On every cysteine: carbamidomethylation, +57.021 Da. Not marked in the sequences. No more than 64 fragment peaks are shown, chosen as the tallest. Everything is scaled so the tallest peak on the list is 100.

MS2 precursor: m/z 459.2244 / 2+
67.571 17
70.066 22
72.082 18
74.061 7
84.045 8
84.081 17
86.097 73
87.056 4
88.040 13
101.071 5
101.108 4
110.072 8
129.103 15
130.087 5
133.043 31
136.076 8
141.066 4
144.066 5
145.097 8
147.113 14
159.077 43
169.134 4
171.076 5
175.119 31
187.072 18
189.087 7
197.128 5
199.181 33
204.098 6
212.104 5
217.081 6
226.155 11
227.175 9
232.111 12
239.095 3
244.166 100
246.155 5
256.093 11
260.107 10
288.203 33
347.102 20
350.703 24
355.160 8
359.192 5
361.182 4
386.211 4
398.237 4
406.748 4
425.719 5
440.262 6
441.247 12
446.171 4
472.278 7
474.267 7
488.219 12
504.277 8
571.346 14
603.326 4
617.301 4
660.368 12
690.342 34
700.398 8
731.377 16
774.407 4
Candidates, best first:
- DACVLDPK, high, 99%
Modifications: only the fixed ones | Formula: C38H64N10O14S | Protein match: isocitrate dehydrogenase (NADP(+)) (WBGene00118289, A0A2A6D055) | Order not fixed by the main ion series: D1-A2
Fragment matches: 70.066 imm. P; 72.082 imm. V; 84.081 imm. K-NH3; 86.097 imm. L/I; 88.040 a1; 101.108 imm. K; 129.103 y1-H2O; 130.087 y1-NH3; 133.043 imm. C(cam); 147.113 y1; 159.077 a2; 187.072 b2; 226.155 y2-H2O; 232.111 int. CV-CO; 244.166 y2; 260.107 int. CV; 347.102 b3; 359.192 y3; 446.171 b4; 472.278 y4; 488.219 int. CVLD; 571.346 y5; 731.377 y6

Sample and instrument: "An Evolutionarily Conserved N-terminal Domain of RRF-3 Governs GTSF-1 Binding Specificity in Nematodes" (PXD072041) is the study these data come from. The study covers Caenorhabditis briggsae and Pristionchus pacificus. The sample: material: whole animals (gravid adults); genotype: wild type; treatment: IgG control (rabbit IgG); time: adult; extract: immunoprecipitation. Peptides were produced with trypsin as the protease. Recorded with HCD fragmentation (instrument: Q Exactive Plus).